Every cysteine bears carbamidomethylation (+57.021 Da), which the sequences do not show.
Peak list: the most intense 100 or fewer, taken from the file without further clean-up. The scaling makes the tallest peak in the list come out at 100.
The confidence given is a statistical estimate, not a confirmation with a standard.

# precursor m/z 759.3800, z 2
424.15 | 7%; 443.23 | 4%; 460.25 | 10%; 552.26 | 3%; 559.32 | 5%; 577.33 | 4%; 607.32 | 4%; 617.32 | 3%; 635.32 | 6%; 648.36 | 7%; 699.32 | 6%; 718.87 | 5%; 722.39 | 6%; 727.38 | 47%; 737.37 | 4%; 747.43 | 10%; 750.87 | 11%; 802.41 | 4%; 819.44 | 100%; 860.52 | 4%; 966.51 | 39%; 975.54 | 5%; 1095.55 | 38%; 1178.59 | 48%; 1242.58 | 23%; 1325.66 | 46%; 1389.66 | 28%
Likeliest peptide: KFM(+15.99)EFPYVSPTR
Assignment confidence: very high
Modifications: oxidation on M3
Calculated mass: 1516.7384 Da
Explained intensity: 89%
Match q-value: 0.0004
Stretches of unproven order: F2-M3, S9-P10, T11-R12
Fragment annotation: y4-NH3 at 443.23 | y4 at 460.25 | b4 at 552.26 | y5 at 559.32 | b5-CH4SO at 635.32 | b5 at 699.32 | y6 at 722.39 | parent-CH4SO^2 at 727.38 | parent-NH3^2 at 750.87 | y7-NH3 at 802.41 | y7 at 819.44 | y8 at 966.51 | y9 at 1095.55 | y10-CH4SO at 1178.59 | b10 at 1242.58 | y11-CH4SO at 1325.66 | y11 at 1389.66

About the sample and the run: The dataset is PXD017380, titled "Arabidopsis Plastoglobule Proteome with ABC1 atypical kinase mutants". The material is from Arabidopsis thaliana. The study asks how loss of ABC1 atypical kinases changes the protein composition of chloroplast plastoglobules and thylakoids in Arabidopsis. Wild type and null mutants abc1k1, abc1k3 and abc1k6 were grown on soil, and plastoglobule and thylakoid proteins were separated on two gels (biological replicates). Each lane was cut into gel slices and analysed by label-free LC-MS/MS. Conditions of this sample: strain: Col-0; time: 2.5 weeks growth; medium: soil, 16 hour photoperiod. Peptides were produced with trypsin as the protease. Instrument = Q Exactive.